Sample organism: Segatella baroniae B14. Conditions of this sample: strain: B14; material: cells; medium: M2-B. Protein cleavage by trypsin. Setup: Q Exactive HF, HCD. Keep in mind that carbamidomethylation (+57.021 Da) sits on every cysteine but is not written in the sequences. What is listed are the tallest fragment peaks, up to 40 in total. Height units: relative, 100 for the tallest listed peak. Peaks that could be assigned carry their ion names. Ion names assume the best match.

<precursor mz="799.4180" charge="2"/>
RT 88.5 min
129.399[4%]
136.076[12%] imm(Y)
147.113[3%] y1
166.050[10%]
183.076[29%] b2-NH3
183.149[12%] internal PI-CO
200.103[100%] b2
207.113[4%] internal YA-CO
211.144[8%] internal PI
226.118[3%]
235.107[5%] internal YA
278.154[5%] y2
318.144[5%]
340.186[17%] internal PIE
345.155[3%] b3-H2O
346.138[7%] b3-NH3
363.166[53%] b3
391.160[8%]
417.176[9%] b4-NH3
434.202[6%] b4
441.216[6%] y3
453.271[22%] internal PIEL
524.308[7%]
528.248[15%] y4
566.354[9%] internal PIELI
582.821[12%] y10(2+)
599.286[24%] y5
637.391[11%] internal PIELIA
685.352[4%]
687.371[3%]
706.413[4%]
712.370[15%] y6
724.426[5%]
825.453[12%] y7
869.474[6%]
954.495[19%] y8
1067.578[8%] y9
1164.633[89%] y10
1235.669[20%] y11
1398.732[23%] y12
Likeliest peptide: AQYAPIELIASYMK
Est. probability: 99%
Theoretical neutral mass: 1596.8222 Da
Precursor error: -0.4 ppm
Explained intensity: 90%
Bond coverage: 12 of 13
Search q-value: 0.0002
Organism: Segatella baroniae
Residues the ladder does not order: A1-Q2